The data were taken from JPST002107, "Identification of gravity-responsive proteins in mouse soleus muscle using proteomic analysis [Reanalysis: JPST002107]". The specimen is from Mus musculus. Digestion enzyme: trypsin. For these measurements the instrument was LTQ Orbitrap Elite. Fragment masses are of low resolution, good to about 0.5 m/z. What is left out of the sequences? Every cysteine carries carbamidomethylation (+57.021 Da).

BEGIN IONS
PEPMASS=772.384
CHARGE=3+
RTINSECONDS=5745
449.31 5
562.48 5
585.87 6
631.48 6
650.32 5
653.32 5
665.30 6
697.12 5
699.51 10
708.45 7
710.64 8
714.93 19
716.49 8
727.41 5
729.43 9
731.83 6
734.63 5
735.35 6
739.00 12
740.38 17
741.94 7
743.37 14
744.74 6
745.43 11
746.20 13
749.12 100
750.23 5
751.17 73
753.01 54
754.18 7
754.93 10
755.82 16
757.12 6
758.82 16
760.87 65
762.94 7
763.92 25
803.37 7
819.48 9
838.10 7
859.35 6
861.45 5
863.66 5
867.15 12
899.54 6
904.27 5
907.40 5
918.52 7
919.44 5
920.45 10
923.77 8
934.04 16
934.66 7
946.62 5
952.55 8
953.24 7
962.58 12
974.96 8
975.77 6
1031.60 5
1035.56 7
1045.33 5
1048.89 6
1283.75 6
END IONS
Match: ENKNLQE[Dehydrated]EISDLTEQLGSTGK (very low, 10%) / ENKNLQEEISD[Dehydrated]LTEQLGSTGK (very low, 10%) / ENKNLQEEIS[Dehydrated]DLTEQLGSTGK (very low, 5%) / ENKNLQEE[Dehydrated]ISDLTEQLGSTGK (very low, 5%) / something unlisted (moderate, 70%)
Explained peaks for the leading candidate: 449.31 = y5, 562.48 = y6, 727.41 = b6, 729.43 = y20³⁺, 749.12 = b13²⁺, 819.48 = y8, 920.45 = y9, 934.04 = b16²⁺, 962.58 = b17²⁺